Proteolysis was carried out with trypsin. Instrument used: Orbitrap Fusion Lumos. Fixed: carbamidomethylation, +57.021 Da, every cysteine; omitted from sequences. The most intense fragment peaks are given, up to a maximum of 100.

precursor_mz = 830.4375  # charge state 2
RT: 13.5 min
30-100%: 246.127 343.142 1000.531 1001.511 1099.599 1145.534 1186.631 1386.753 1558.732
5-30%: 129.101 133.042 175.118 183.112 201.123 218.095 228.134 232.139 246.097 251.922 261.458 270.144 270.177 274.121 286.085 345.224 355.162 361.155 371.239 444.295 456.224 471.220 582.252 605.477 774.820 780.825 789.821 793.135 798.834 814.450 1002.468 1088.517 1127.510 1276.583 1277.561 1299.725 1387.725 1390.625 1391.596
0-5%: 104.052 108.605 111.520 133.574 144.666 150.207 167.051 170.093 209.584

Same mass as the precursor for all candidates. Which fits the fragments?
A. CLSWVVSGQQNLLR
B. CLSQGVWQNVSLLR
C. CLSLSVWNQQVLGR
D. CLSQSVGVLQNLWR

CLSLSVWNQQVLGR, option C. Matches (b and y ions) = 6 for A, 5 for B, 13 for C and 5 for D.

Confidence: 0.99
Fragment assignments:
133.04: a1
175.12: y1
183.11: int LS-H2O
201.12: int LS
228.13: int QV
232.14: y2
246.13: a2
274.12: b2
343.14: b3-H2O
345.22: y3
361.16: b3
444.30: y4
456.22: b4-H2O
814.45: y7
1000.53: y8
1088.52: b9
1099.60: y9
1186.63: y10
1299.73: y11
1386.75: y12